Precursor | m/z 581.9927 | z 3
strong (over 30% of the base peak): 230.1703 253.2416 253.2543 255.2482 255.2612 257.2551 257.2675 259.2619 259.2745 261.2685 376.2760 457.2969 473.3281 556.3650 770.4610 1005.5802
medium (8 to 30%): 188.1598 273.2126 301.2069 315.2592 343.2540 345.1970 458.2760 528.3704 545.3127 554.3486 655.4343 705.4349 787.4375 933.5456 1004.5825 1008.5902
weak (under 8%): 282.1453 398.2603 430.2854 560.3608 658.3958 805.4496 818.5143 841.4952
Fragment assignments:
mz,ion
230.1703,whole tag
376.2760,y1
556.3650,b3
457.2969,b2
770.4610,b5
473.3281,y2
528.3704,a3
655.4343,b4
343.2540,b1
315.2592,a1
560.3608,y3
841.4952,b6
Peptide candidates:
#1 (tmt)-INVVDANDNSPK(tmt)	99%
Chemical formula: C69[13C]8H128N18[15N]2O25
Intensity explained: 33%
Backbone bonds with an ion: 9 of 11

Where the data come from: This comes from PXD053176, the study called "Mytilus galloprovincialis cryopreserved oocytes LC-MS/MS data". The sample originates from Mytilus galloprovincialis. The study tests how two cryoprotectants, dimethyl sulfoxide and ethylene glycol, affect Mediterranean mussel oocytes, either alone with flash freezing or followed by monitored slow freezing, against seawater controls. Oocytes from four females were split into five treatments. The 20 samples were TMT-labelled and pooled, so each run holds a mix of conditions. Sample details: material: oocytes; multiplexed conditions: seawater control, DMSO 1.5 M, ethylene glycol 1.5 M, each cryoprotectant with flash freezing or monitored slow freezing; fraction: 4. The protein sample was treated with trypsin for digestion. Data were collected on LTQ Orbitrap Elite.